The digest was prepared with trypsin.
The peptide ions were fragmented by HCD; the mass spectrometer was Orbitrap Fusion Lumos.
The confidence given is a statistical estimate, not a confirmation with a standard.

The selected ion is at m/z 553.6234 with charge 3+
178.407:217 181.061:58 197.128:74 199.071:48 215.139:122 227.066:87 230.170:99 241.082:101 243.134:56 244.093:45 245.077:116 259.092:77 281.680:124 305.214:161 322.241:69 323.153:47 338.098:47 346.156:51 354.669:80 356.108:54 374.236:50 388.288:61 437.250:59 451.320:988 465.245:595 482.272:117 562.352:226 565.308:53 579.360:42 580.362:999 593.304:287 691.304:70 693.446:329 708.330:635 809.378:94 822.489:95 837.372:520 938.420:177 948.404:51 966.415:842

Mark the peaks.
y1 +K(tmtpro): 451.32
y2 +E: 580.36
y3 +L: 693.45
y4 +E: 822.49
b1 +(tmtpro)-C(cam): 465.25
b2 +Q: 593.30
b3 +D: 708.33
b4 +E: 837.37
b5 +E: 966.42
y2-18: 562.35
y2-18^2: 281.68
b3-17: 691.30
b5-18: 948.40
a1: 437.25
a2: 565.31
a4: 809.38
a5: 938.42
int(EL-28): 215.14
int(DE-18): 227.07
int(EE-18): 241.08
int(EL): 243.13
int(QD): 244.09
int(DE): 245.08
int(EE): 259.09
cleaved tag: 305.21

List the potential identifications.
(tmtpro)-C(cam)QDEELEK(tmtpro)
P(correct): 99%

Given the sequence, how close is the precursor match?
The mass error is +0.3 ppm, as the calculated m/z is 553.6232.